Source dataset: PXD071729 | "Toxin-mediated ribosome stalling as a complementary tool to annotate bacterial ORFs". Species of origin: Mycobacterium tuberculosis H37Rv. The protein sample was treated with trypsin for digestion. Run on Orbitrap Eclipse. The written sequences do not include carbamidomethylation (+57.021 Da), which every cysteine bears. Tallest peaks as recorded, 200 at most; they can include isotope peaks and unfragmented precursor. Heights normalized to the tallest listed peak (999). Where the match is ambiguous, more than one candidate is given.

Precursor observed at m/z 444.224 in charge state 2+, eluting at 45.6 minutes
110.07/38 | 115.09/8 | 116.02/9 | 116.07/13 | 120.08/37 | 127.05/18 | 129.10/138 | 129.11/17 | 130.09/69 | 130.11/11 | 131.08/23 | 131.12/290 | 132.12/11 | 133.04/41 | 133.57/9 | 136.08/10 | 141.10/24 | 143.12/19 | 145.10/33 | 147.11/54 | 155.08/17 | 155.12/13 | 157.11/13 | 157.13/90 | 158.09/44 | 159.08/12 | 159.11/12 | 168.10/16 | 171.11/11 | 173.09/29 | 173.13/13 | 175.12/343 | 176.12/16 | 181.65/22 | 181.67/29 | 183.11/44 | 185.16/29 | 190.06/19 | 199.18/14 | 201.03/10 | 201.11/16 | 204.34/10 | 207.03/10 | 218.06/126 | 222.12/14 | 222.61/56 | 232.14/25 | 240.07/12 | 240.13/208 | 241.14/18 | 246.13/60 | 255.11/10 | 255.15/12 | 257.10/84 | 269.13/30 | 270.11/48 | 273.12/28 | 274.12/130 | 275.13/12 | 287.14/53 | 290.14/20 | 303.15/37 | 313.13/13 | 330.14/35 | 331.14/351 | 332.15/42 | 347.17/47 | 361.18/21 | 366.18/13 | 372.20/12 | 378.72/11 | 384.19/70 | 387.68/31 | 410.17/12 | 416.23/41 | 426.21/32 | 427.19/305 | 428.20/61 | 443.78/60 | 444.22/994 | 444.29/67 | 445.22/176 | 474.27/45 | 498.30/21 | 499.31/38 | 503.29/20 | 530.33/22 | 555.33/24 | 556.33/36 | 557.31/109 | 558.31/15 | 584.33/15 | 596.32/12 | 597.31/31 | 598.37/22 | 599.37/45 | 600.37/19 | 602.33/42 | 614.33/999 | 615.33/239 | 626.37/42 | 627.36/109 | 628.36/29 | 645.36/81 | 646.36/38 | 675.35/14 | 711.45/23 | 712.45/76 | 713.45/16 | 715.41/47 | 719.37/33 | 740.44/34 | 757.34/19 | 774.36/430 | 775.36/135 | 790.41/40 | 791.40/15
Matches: {"LCGLPGDR": "high"}
Modifications: only the fixed ones
Share of listed intensity explained: 61%
Taxon: Mycobacterium tuberculosis
Neutral mass: 886.433 Da
Residues whose order the peaks leave open: none
Ion assignments:
y1: 175.12
y2: 290.14
y3: 347.17
y4^2+: 222.61
y5: 557.31
y6: 614.33
y7: 774.36
y7^2+: 387.68
b2: 274.12
b3: 331.14
y1-H2O: 157.11
y1-NH3: 158.09
y2-NH3: 273.12
y3-NH3: 330.14
y4-H2O: 426.21
y4-NH3: 427.19
y6-H2O: 596.32
b3-H2O: 313.13
a2: 246.13
a3: 303.15
parent^2+: 444.22
int(GL-CO): 143.12
int(PG): 155.08
int(GL): 171.11
int(CG-CO): 190.06
int(CG): 218.06
int(PGD): 270.11
int(CGLP): 428.20
R immonium: 129.11
C(cam) immonium: 133.04
y1 iso1: 176.12
b2 iso1: 275.13
b3 iso1: 332.15
y5 iso1: 558.31
y6 iso1: 615.33
y7 iso1: 775.36